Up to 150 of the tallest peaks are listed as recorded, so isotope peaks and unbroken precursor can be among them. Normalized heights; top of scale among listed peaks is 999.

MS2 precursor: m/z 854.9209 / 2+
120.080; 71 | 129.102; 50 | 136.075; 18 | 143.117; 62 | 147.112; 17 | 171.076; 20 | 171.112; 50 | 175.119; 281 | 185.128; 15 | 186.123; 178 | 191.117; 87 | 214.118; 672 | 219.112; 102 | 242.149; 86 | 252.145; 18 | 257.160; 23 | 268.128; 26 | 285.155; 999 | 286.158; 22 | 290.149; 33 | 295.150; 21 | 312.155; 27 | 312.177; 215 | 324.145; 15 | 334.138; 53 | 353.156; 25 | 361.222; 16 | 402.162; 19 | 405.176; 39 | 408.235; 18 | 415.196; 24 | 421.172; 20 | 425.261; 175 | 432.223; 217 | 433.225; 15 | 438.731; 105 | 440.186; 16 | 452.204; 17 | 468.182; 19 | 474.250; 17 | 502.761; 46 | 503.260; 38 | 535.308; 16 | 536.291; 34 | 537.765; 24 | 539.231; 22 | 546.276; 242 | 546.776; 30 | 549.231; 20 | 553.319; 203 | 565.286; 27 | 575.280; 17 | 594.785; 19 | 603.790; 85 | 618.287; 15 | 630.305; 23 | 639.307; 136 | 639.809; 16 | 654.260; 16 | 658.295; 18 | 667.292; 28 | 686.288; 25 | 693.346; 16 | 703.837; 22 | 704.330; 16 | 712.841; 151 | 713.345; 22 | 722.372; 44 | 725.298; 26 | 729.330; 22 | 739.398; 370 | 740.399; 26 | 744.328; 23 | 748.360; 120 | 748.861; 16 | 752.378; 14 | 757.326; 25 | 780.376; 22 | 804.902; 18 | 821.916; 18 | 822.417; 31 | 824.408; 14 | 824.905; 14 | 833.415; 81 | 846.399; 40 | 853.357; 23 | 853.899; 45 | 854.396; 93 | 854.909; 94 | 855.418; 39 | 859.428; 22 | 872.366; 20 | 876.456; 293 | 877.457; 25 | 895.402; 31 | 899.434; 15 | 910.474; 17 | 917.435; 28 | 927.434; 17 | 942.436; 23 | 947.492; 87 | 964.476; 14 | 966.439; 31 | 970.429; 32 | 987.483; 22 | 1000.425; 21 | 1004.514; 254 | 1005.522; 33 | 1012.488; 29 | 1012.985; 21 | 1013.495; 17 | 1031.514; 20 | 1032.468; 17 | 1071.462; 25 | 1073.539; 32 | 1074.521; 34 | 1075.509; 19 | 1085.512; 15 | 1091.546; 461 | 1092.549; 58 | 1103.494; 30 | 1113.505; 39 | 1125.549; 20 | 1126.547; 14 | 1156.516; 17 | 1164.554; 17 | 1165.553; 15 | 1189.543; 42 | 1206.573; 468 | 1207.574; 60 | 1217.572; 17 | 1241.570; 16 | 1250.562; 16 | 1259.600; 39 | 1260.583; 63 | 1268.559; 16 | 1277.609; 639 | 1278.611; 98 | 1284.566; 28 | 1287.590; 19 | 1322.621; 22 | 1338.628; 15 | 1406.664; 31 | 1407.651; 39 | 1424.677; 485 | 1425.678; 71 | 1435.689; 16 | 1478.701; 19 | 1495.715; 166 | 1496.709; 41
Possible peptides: {"[+43.0058]-GIAFADSGAHWQLHR": 0.99}
PTMs: carbamylation on the N-terminus
Elemental formula: C76H109N25O21
Precursor error: +2.5 ppm
Bond coverage: 14 of 14
Protein match: Steroid 17-alpha-hydroxylase/17,20 lyase (CYP17A1, P05093)
Taxon: Homo sapiens
Neutral mass: 1707.827 Da
Identified fragments:
175.12,y1
312.18,y2
425.26,y3
553.32,y4
739.40,y5
876.46,y6
947.49,y7
474.25,y7(2+)
1004.51,y8
502.76,y8(2+)
1091.55,y9
546.28,y9(2+)
1206.57,y10
603.79,y10(2+)
1277.61,y11
639.31,y11(2+)
1424.68,y12
712.84,y12(2+)
1495.72,y13
748.36,y13(2+)
804.90,y14(2+)
214.12,b2
285.16,b3
432.22,b4
618.29,b6
970.43,b10
1156.52,b11
1284.57,b12
295.15,y2-NH3
408.24,y3-NH3
535.31,y4-H2O
536.29,y4-NH3
722.37,y5-NH3
859.43,y6-NH3
987.48,y8-NH3
1073.54,y9-H2O
1074.52,y9-NH3
537.77,y9-NH3(2+)
1189.54,y10-NH3
594.79,y10-H2O(2+)
1259.60,y11-H2O
1260.58,y11-NH3
630.31,y11-H2O(2+)
1406.66,y12-H2O
1407.65,y12-NH3
703.84,y12-H2O(2+)
744.33,b8-H2O
186.12,a2
257.16,a3
942.44,a10
846.40,prec-NH3(2+)
185.13,int IA
191.12,int AF-CO
219.11,int AF
242.15,int QL
290.15,int AFA
324.15,int HW
334.14,int FAD
353.16,int SGAH
405.18,int AFAD
421.17,int FADS
452.20,int HWQ
565.29,int HWQL
120.08,imm(F)
286.16,b3 M+1
433.23,b4 M+1
503.26,y8(2+) M+1
546.78,y9(2+) M+1
639.81,y11(2+) M+1
713.35,y12(2+) M+1
740.40,y5 M+1
748.86,y13(2+) M+1
877.46,y6 M+1
1005.52,y8 M+1
1092.55,y9 M+1
1207.57,y10 M+1
1278.61,y11 M+1
1425.68,y12 M+1
1496.71,y13 M+1

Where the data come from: Sample organism: Homo sapiens. Sample details: clinical group: histologically normal; time: fetal; material: testis; extract: basic reversed-phase peptide fractionation; method: basic reversed-phase fractionation, LTQ Orbitrap Elite; fraction: 29. Cleaved with trypsin. The method of fragmentation was HCD.